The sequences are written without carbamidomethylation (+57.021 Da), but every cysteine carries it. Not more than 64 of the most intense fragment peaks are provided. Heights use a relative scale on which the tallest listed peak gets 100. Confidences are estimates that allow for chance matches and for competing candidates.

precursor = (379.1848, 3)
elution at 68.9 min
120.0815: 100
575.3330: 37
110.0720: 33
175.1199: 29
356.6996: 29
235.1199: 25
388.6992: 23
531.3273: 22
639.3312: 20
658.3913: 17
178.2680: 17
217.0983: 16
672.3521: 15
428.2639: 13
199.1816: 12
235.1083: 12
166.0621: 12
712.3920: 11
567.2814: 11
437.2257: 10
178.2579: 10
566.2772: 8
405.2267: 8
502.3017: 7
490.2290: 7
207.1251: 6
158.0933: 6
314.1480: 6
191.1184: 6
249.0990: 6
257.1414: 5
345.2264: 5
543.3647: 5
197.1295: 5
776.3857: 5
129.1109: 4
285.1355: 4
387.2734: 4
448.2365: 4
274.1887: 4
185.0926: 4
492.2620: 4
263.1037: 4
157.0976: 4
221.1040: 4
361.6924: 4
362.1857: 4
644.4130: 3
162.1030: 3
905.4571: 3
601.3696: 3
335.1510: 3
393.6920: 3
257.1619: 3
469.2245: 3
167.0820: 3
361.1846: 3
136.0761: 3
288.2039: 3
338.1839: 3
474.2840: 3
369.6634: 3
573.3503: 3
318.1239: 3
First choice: FDPHFM(ox)AVR - very high, 99%
Modified residues: oxidation on M6 | Molecular formula: C52H74N14O13S | Monoisotopic mass: 1134.5280 Da | Backbone bonds with an ion: 7 of 8 | Protein: Myo-inositol 2-dehydrogenase protein (idhA, Q2K5F0) | Taxon: Rhizobium etli | Neutral mass: 1134.533 Da
Assignments: 175.1199 -> y1, 274.1887 -> y2, 345.2264 -> y3, 492.2620 -> y4, 639.3312 -> y5, 776.3857 -> y6, 388.6992 -> y6^2, 437.2257 -> y7^2, 263.1037 -> b2, 158.0933 -> y1-NH3, 257.1619 -> y2-NH3, 428.2639 -> y4-CH4SO, 575.3330 -> y5-CH4SO, 712.3920 -> y6-CH4SO, 356.6996 -> y6-CH4SO^2, 405.2267 -> y7-CH4SO^2, 235.1083 -> a2, 110.0720 -> H immonium, 120.0815 -> F immonium

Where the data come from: Source organism: Rhizobium etli CFN 42. For digestion, trypsin was used. Note that the data were acquired on LTQ with HCD fragmentation.